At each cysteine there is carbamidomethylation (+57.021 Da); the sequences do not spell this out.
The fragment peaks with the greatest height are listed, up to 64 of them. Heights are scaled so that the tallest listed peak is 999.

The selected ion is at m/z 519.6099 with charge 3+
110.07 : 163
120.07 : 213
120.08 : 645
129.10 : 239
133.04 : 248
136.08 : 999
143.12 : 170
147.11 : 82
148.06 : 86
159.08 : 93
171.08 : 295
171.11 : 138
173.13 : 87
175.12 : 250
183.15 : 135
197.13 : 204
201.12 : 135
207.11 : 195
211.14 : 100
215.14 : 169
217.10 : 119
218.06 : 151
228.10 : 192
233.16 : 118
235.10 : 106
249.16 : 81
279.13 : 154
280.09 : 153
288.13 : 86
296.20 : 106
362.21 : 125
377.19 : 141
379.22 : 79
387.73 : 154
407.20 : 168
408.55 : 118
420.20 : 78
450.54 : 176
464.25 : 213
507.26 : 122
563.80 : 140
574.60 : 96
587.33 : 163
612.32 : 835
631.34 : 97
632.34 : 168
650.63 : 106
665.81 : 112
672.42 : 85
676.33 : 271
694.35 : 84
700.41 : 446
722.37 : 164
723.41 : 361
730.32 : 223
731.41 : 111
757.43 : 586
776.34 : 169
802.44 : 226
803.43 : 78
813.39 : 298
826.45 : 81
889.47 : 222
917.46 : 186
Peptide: IGYPLTVHGTGGQTR (0.99)
PTMs: none; Elemental formula: C68H109N21O21; Theoretical neutral mass: 1555.8107 Da; Bonds covered: 8 of 14; Measured neutral mass: 1555.808 Da; Cleavage: one end was not made by the enzyme; Residues whose order the peaks leave open: T6-V7, G9-T14
Explained peaks: {"175.12": "y1", "676.33": "y7", "813.39": "y8", "407.20": "y8^2+", "507.26": "y10^2+", "563.80": "y11^2+", "612.32": "y12^2+", "408.55": "y12^3+", "722.37": "y14^2+", "171.11": "b2", "143.12": "a2", "110.07": "imm H", "136.08": "imm Y"}

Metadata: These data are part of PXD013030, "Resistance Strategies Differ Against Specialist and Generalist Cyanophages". The sample: organism: Synechococcus; treatment: cyanophage infection. The digesting enzyme was trypsin. Fragmentation by HCD; spectra measured on Q Exactive.